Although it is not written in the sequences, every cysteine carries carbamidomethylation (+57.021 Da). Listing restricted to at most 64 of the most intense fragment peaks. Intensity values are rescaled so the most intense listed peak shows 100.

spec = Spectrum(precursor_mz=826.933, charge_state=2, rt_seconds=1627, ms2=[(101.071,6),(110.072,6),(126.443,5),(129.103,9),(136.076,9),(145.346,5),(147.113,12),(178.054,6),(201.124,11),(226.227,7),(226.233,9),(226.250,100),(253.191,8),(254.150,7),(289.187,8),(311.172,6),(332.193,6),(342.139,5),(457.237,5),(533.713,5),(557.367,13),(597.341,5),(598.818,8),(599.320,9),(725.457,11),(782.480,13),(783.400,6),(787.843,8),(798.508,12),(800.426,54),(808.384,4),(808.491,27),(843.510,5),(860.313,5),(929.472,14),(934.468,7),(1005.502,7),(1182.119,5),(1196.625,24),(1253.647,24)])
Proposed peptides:
- VTAQGPGLEPSGNIANK 0.90
PTMs: none; Molecular formula: C70H117N21O25; Bond coverage: 7 of 16; Source protein: Filamin-A (FLNA, P21333); Location: 384-400; Taxon: Homo sapiens; Order taken from the database: V1-T2, A3-Q4, P6-L8, P10-I14, A15-N16
Assigned peaks:
imm(Q): 101.071
y1-H2O: 129.103
y1: 147.113
b2: 201.124
b3-H2O: 254.150
y3: 332.193
b5: 457.237
y12^2: 598.818
y6-NH3: 599.320
y8-NH3: 783.400
y8: 800.426
y9: 929.472
y12: 1196.625
y13: 1253.647

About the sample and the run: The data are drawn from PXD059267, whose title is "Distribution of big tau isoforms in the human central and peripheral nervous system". The sample comes from Homo sapiens. The peptides come from proteins digested with trypsin. Mass spectrometer: Orbitrap Exploris 480. Fragmentation method: HCD.